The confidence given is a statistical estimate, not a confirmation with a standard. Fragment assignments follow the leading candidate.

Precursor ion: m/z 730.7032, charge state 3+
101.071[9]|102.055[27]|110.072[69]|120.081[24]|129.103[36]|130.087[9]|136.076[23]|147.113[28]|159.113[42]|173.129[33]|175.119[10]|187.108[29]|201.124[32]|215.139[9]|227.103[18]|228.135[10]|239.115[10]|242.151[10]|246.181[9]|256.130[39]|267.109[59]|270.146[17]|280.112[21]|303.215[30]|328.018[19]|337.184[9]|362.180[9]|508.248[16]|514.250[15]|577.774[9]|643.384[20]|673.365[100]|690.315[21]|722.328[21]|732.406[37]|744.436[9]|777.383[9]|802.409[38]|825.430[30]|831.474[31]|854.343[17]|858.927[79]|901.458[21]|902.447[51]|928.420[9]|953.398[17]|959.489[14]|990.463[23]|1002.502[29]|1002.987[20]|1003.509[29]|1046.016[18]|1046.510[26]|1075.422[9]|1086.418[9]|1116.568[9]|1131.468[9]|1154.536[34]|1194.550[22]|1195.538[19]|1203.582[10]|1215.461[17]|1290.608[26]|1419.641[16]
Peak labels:
147.113  y1 +K
303.215  y2 +R
673.365  y6
337.184  y6++
802.409  y7 +E
1116.568  y10 +SQV
1203.582  y11 +S
858.927  y16++
902.447  y17++ +S
1002.502  y19++ +SL
1046.016  y20++ +S
187.108  b2 +VS
129.103  y1-H2O
130.087  y1-NH3
256.130  b3-H2O
159.113  a2
514.250  PSLES internal
101.071  Imm-Q
102.055  Imm-E
1046.510  y20++ iso1
Ranking: {"VSSLSPSLESSSQVEPGTDRK": 0.99}
Modifications: none
Chemical formula: C90H152N26O37
Monoisotopic mass: 2189.0812 Da
Mass error: +3.0 ppm
Backbone bonds with an ion: 10 of 20
Source protein: Enoyl-CoA delta isomerase 2 (ECI2, O75521)
Residues: 115-135
Protein's organism: Homo sapiens
Order not fixed by the main ion series: S3-L4, P6-S10, S12-V14, P16-D19

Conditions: The origin of the sample is Homo sapiens. Experimental condition: material: cultured cells; method: SILAC triplex (light, medium, heavy), Q Exactive HCD DDA; mixed cell types: embryonic stem cells, embryonic stem cell-derived MSC, bone marrow-derived MSC; extract: cytosolic protein fraction; fraction: 2. These are HCD spectra.